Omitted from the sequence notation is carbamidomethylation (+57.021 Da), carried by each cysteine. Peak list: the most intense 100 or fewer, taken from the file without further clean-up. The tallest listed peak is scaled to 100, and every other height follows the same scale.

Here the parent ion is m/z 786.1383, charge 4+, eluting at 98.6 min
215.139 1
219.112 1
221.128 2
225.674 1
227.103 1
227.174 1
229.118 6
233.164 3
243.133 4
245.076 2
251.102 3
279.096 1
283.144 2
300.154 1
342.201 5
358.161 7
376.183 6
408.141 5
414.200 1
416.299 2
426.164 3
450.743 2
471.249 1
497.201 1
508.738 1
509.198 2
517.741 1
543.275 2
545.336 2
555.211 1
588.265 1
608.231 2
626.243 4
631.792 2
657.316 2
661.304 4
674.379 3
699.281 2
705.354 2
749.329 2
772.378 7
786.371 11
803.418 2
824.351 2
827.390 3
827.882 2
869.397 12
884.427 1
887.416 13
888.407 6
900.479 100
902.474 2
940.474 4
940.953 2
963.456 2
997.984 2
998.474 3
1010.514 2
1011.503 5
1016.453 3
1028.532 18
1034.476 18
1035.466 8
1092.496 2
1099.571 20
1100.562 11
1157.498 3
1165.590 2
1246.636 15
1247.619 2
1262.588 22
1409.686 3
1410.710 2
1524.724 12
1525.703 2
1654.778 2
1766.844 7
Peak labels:
- 416.30: y3
- 545.34: y4
- 674.38: y5
- 803.42: y6
- 900.48: y7
- 450.74: y7 2+
- 1028.53: y8
- 1099.57: y9
- 1246.64: y10
- 1409.69: y11
- 705.35: y11 2+
- 1524.72: y12
- 827.39: y13 2+
- 1766.84: y14
- 940.47: y15 2+
- 997.98: y16 2+
- 300.15: b3
- 543.28: b5
- 657.32: b6
- 887.42: b8
- 1034.48: b9
- 517.74: b9 2+
- 1262.59: b11
- 631.79: b11 2+
- 1010.51: y8-H2O
- 1011.50: y8-NH3
- 869.40: b8-H2O
- 1016.45: b9-H2O
- 508.74: b9-H2O 2+
- 215.14: LE-CO internal
- 219.11: FA internal
- 227.10: PE internal
- 227.17: LL internal
- 229.12: LD internal
- 243.13: LE internal
- 245.08: ED internal
- 251.10: DY-CO internal
- 279.10: DY internal
- 342.20: LDL internal
- 358.16: LED internal
- 376.18: FLD internal
- 408.14: EDY internal
- 426.16: DYF internal
- 497.20: DYFA internal
Ranked matches: {"VAEKDNETFLDLLEDYFAQPEEELRK": 0.99}
PTMs: none | Theoretical neutral mass: 3140.5190 Da | Mass error: +1.6 ppm | Share of listed intensity explained: 77% | Bond coverage: 19 of 25 | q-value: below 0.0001 | Source protein: Isopenicillin N synthase-like Fe(2+) 2OG dioxygenase domain-containing protein (SMACR_02016, A0A8S9A2S8) | Protein positions: 55-80 | Species: Sordaria macrospora | Neutral mass: 3140.524 Da

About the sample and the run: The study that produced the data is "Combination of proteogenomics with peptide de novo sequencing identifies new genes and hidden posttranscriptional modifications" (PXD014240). Sample source (organism): Sordaria macrospora. Proteogenomics study refining the genome annotation of the model fungus Sordaria macrospora by combining database searches, six-frame translation and de novo peptide sequencing. Wild-type mycelium was grown in different media (BMM, CM, SWG) and for different times (2 to 7 days) to cover developmental and physiological states, including detection of A-to-I RNA editing events. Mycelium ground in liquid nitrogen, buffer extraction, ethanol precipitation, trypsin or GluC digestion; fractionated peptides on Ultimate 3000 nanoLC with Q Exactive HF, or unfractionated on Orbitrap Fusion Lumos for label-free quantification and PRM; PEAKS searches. Sample conditions: strain: R19027 (wild type); genotype: wild type; genome: PRJNA391581; material: mycelium; time: 7 days; medium: BMM liquid medium; method: trypsin digestion, pH 8. The protease here was trypsin.